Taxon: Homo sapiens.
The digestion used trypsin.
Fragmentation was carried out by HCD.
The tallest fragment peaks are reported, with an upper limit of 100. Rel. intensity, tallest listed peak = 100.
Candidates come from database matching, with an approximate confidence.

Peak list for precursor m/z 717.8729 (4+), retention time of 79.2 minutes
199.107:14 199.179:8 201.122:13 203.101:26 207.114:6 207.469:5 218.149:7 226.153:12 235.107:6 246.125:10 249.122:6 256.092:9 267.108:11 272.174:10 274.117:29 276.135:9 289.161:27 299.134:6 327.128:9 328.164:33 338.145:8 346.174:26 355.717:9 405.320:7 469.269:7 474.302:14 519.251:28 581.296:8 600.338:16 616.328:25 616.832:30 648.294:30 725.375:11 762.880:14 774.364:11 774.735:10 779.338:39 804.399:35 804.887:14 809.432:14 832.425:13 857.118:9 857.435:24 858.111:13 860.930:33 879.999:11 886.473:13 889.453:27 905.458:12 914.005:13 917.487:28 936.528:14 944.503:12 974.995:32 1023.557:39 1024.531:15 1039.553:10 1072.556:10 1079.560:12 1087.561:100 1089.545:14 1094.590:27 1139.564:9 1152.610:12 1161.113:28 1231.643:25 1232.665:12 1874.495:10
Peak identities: y2 +NR (289.161) | y4 +TE (519.251) | y5 +E (648.294) | y6 +M (779.338) | y13 2+ (804.399) | y14 2+ +L (860.930) | y15 2+ +I (917.487) | y16 2+ +D (974.995) | y18 2+ +PK (1087.561) | y18 3+ (725.375) | y19 2+ +F (1161.113) | y21 3+ +TF (857.118) | y22 3+ +P (889.453) | b2 +TT (203.101) | y19-NH3 2+ (1152.610) | internal PTF-H2O (328.164) | internal PTF (346.174)
ID: TTPTFFPKDILTLRLDVMMETENR (prob. 0.99)
Formula: C127H206N32O39S2 | Matched intensity: 44% | Cleavages seen: 12 of 23 | Species: Homo sapiens | Precursor neutral mass: 2867.462 Da